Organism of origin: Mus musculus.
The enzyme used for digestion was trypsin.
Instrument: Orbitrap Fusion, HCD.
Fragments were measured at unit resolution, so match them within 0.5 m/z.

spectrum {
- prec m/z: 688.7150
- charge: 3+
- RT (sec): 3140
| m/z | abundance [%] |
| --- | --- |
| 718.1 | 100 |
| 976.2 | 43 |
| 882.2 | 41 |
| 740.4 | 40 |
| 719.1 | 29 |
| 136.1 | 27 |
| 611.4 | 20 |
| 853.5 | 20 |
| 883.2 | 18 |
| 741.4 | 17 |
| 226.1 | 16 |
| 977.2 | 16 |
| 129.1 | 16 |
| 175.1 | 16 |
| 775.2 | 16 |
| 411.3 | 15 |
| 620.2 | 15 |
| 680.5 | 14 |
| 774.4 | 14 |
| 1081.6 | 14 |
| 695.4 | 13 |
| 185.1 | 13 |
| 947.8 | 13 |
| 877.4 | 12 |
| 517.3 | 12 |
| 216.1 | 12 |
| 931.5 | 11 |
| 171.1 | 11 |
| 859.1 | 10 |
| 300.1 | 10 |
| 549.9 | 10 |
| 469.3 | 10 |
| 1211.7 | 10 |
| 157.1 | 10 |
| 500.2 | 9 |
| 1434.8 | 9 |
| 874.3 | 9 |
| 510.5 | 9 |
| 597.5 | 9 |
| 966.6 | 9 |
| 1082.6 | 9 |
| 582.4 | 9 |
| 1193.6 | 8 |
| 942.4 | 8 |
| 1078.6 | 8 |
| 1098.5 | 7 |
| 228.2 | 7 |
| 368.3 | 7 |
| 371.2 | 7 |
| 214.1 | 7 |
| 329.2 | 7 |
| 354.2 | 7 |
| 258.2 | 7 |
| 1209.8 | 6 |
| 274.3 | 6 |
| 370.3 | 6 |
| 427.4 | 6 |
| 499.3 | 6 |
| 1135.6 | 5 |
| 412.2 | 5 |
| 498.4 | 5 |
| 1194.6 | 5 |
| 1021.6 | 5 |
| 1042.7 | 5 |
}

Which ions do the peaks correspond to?
y1-H2O 157.1 | b2 171.1 | y1 175.1 | y2 274.3 | y3 411.3 | y3 iso1 412.2 | y7 2+ 427.4 | b5-H2O 499.3 | b5-NH3 500.2 | y4 510.5 | b5 517.3 | b10 2+ 549.9 | b11-H2O 2+ 597.5 | y5 611.4 | y12 2+ 718.1 | y6 740.4 | y6 iso1 741.4 | y13 2+ 774.4 | y7 853.5 | y15 2+ 882.2 | y16 2+ 947.8 | y8 966.6 | y17 2+ 976.2 | y9 1081.6 | y9 iso1 1082.6 | b10 1098.5 | y10 1209.8 | b11 1211.7 | y12 1434.8

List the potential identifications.
LGMSQIPQKDLLETVHVR
Confidence: almost certain

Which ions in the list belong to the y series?
y1, y2, y3, y4, y5, y6, y7, y8, y9, y10, y12, y13, y15, y16 and y17.

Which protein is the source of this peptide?
Utrophin (Utrn, E9Q6R7), residues 642 to 659.